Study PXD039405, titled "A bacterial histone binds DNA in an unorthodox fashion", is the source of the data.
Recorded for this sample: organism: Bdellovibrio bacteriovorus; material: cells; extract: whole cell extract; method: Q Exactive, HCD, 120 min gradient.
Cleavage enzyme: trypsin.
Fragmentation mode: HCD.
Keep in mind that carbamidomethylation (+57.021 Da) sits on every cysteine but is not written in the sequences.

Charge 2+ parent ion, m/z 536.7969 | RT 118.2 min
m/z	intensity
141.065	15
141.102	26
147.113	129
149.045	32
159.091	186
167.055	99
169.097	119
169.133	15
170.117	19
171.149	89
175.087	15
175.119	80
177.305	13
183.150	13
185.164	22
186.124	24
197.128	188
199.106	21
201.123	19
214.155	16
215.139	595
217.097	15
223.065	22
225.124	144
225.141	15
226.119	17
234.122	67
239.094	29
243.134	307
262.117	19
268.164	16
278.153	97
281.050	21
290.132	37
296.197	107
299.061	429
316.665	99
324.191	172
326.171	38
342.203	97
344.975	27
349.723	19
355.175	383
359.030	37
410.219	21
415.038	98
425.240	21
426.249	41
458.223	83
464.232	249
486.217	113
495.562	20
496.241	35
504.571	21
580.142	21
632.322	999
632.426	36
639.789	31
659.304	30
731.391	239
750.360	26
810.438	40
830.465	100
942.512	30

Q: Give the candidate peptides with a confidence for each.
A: ELVVPAWMK - confident

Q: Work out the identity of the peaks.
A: 632.32 [y5], 215.14 [a2], 355.18 [int PAW], 243.13 [b2], 464.23 [y3], 731.39 [y6], 197.13 [int VP], 159.09 [imm(W)], 324.19 [b3-H2O], 225.12 [b2-H2O], 147.11 [y1], 169.10 [int PA], 486.22 [int PAWM], 296.20 [int VVP], 830.47 [y7], 316.67 [y5^2+], 342.20 [b3], 278.15 [y2], 141.10 [int PA-CO], 268.16 [int VPA], 169.13 [int VP-CO]

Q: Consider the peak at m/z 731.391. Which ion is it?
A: The ion at m/z 731.391 is y6, corresponding to the last 6 residues (VPAWMK), charge 1+.